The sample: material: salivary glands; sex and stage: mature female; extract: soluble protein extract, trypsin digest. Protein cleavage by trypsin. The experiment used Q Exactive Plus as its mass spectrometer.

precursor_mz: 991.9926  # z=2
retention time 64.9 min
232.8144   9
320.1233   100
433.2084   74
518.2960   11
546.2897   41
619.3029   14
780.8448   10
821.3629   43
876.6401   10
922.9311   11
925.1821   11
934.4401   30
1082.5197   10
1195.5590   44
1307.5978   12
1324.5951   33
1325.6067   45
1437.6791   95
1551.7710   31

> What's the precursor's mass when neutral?
1981.971 Da; that is (m/z − 1.00728) times 2.

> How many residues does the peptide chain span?
It contains 17 residues.

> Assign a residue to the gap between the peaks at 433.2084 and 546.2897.
Taking the difference yields 113.0813, in agreement with leucine or isoleucine (L/I), residue mass 113.0841.

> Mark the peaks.
mz,ion
619.30,y5
821.36,y7
934.44,y8
1195.56,y10
1324.60,y11
1437.68,y12
320.12,b3
433.21,b4
546.29,b5
518.30,a5
1325.61,y11 M+1

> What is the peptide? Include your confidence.
DGFLIIENFLSDDEVTR - very high

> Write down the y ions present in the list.
y5, y7, y8, y10, y11 and y12.

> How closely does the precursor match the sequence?
Calculation gives m/z 991.9889, hence an error of +3.7 ppm.

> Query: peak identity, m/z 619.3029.
That's y5 at m/z 619.3029, in other words the last 5 residues (DEVTR), charge 1+.